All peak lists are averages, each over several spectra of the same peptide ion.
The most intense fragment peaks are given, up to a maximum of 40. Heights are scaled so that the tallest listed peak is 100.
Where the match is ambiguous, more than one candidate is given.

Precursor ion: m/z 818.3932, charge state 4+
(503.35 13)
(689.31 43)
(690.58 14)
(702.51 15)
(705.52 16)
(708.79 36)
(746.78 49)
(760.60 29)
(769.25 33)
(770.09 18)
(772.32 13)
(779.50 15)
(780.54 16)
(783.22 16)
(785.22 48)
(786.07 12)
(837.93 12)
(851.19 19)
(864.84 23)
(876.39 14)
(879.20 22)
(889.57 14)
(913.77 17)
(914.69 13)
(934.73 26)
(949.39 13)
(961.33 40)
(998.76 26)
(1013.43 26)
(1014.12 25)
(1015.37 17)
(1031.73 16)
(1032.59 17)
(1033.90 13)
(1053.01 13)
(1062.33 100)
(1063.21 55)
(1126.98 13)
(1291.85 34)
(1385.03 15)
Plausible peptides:
* GLKLEESLEYLQFMQNAEEEEAWINEK (0.90)
Modified residues: none
Explained intensity: 34%
Bond coverage: 8 of 26
Residues the ladder does not order: G1-L11, F13-E18, I24-K27
Annotation: 503.35 (y4) | 689.31 (y5) | 760.60 (y6) | 889.57 (y7) | 934.73 (y15(2+)) | 998.76 (y16(2+)) | 702.51 (b12(2+)) | 1062.33 (b18(2+)) | 1126.98 (b19(2+)) | 1291.85 (b22(2+)) | 1385.03 (b23(2+))

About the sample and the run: The specimen is from Plasmodium falciparum. The fragments were produced by CID. The fragment scans are low resolution (about ±0.5 m/z).